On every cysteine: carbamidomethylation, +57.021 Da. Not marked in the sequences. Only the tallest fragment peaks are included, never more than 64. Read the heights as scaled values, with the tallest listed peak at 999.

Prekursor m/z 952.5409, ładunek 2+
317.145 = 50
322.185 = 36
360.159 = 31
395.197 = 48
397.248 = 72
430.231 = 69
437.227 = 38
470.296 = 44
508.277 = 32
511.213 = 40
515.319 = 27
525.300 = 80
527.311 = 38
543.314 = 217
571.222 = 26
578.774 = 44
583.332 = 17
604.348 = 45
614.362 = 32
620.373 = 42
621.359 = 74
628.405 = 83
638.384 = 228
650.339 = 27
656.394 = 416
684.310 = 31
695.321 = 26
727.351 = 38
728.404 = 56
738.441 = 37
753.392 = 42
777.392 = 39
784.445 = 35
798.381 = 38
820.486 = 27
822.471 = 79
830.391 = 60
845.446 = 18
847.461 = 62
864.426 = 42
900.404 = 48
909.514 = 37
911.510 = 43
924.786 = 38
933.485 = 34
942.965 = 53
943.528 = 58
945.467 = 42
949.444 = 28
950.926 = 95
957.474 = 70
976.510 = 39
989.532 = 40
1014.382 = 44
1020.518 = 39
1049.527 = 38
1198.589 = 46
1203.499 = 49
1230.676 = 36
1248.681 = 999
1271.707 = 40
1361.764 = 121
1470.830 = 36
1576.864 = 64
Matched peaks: 822.47 is y(7); 909.51 is y(8) +S; 1248.68 is y(11) +PIE; 1361.76 is y(12) +L; 1576.86 is y(14) +SQ; 543.31 is b(5); 656.39 is b(6) +L; 1470.83 is b(13); 1020.52 is y(9)-H2O; 1230.68 is y(11)-H2O; 397.25 is b(4)-H2O; 525.30 is b(5)-H2O; 638.38 is b(6)-H2O; 515.32 is a(5); 628.41 is a(6); 943.53 is precursor-H2O++; 317.15 is internal-TSQ; 430.23 is internal-LTSQ
ID: LLTSQLPIESQFISSLK (confidence 90%)
Formula: C87H146N20O27; Calculated mass: 1903.0666 Da; Intensity explained: 59%; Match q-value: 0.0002

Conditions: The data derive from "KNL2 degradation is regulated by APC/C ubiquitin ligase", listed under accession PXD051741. Sample: Arabidopsis thaliana. Peptides were produced with trypsin as the protease. Source instrument: maXis.